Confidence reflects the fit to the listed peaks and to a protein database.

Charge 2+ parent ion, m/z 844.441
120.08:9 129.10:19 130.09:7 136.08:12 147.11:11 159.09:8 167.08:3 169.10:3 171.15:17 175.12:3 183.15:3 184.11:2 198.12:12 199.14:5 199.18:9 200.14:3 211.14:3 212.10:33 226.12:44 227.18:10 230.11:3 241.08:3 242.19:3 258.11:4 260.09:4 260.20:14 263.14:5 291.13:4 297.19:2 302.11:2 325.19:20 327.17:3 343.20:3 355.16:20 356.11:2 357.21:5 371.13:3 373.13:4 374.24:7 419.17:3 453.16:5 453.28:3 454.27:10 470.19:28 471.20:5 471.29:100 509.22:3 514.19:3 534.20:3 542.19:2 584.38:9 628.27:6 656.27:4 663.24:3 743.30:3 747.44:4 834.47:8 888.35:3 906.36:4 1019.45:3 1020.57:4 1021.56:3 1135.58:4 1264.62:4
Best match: VVPQEDWSYIPNLK (99%)
Formula: C79H118N18O23
Backbone bonds with an ion: 10 of 13
From protein: phosphoenolpyruvate mutase (TDE_1413, Q73MU4)
Protein's organism: Treponema denticola
Stretches of unproven order: P3-Q4, D6-W7
Identified fragments:
y1-H2O+: 129.10
y1-NH3+: 130.09
imm. Y: 136.08
y1+: 147.11
imm. W: 159.09
a2+: 171.15
int IP-CO: 183.15
int PN-CO: 184.11
int PQ-CO: 198.12
b2+: 199.14
int IP: 211.14
int PN: 212.10
int PQ: 226.12
int QE-CO: 230.11
y2-H2O+: 242.19
int QE: 258.11
y2+: 260.20
int DW: 302.11
int VPQ: 325.19
int PQE: 355.16
y3-NH3+: 357.21
int QED: 373.13
y3+: 374.24
y4-H2O+: 453.28
y4-NH3+: 454.27
int PQED: 470.19
y4+: 471.29
y5+: 584.38
int PQEDW: 656.27
int PQEDWS: 743.30
y6+: 747.44
y7+: 834.47
y9+: 1135.58
y10+: 1264.62

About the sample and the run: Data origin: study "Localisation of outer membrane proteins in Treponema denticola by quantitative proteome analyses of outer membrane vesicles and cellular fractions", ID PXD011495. Species sampled: Treponema denticola ATCC 35405. The sample: strain: ATCC 35405. Digestion: trypsin. The fragmentation method was HCD, and the measurements were made on Q Exactive.